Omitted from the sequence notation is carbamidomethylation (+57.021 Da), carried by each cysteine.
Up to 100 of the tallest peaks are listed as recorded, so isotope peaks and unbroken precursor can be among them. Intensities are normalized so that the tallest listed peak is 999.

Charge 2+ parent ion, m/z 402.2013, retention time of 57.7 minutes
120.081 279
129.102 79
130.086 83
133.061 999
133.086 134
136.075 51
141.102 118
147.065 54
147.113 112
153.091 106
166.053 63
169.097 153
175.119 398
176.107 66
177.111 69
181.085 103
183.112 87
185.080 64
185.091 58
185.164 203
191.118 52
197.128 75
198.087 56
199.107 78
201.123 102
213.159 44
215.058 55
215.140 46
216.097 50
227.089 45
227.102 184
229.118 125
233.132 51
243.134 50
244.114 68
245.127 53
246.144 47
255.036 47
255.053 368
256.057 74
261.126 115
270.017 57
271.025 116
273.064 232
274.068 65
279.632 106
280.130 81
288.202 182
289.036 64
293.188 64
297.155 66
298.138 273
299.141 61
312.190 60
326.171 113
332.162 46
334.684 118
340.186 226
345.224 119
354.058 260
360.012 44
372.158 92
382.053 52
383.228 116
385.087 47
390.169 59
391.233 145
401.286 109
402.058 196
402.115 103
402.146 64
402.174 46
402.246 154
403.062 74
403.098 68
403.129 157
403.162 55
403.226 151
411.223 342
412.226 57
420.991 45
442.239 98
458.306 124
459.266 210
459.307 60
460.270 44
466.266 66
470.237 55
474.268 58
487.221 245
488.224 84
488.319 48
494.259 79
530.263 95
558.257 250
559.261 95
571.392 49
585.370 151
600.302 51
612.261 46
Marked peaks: y1 = 133.061, a2 = 141.102, b2 = 169.097, y2-17 = 229.118, y2 = 246.144, b3-18 = 280.130, b3 = 298.138, b3 13C = 299.141, PEI internal = 340.186, EIM[+15.9949]-18 internal = 372.158, a4 = 383.228, EIM[+15.9949] internal = 390.169, b4 = 411.223, b4 13C = 412.226, PEIM[+15.9949] internal = 487.221, PEIM[+15.9949] internal 13C = 488.224, b5-64 = 494.259, a5 = 530.263, b5 = 558.257, b5 13C = 559.261, PEIM[+15.9949]L internal = 600.302
Assignment: APEIM[+15.9949]LN 98%
Mass error: -1.8 ppm
Explained intensity: 32%
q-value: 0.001
Termini: one end was not made by the enzyme

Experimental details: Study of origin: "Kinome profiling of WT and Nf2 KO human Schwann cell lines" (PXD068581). organism=Homo sapiens. Kinome profiling of an immortalized human Schwann cell line (02.3 2lambda) comparing a control line with three NF2 knockout clones generated by CRISPR-Cas9, to find kinases altered by NF2 loss in schwannoma models. Kinases were enriched by multiplexed inhibitor beads and measured by LC-MS/MS. The proteins underwent trypsin digestion. Instrument used: Q Exactive HF. Fragmentation used: HCD.